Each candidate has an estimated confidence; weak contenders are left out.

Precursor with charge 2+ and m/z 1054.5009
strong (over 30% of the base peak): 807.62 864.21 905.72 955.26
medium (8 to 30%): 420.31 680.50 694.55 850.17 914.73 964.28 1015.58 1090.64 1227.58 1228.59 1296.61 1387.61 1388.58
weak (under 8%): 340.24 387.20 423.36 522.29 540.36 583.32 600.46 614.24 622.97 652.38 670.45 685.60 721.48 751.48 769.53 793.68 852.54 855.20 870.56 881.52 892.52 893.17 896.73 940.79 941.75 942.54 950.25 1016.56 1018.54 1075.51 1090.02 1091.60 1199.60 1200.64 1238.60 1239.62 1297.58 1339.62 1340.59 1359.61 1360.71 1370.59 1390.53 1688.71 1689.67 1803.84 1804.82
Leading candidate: (itraq8)-DYSVTYGHC(cam)PEITVY
Posterior probability: 0.99
Theoretical neutral mass: 2106.9875 Da
Precursor error: -0.1 ppm
Matched intensity: 75%
Bond coverage: 12 of 14
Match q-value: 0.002
Cleavage: one end was not made by the enzyme
Assigned peaks: 721.48: y6+, 881.52: y7+, 1018.54: y8+, 1075.51: y9+, 1238.60: y10+, 1339.62: y11+, 1688.71: y14+, 420.31: b1+, 583.32: b2+, 769.53: b4+, 870.56: b5+, 1090.64: b7+, 1227.58: b8+, 1387.61: b9+, 694.55: b9++, 807.62: b11++, 864.21: b12++, 914.73: b13++, 964.28: b14++, 652.38: b3-H2O+, 751.48: b4-H2O+, 852.54: b5-H2O+, 1015.58: b6-H2O+, 905.72: b13-H2O++, 955.26: b14-H2O++, 1199.60: a8+, 1359.61: a9+, 1016.56: b6-H2O+ M+1, 1091.60: b7+ M+1, 1228.59: b8+ M+1, 1340.59: y11+ M+1, 1388.58: b9+ M+1, 1689.67: y14+ M+1

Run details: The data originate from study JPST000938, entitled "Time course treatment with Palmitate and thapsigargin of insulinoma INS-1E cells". Material from Rattus rattus was analysed. Conditions of this sample: material: INS-1E insulinoma cells; strain: INS-1E. Proteolysis was carried out with trypsin. Spectra were recorded on LTQ Orbitrap Velos using CID fragmentation. Fragments were measured at unit resolution, so match them within 0.5 m/z.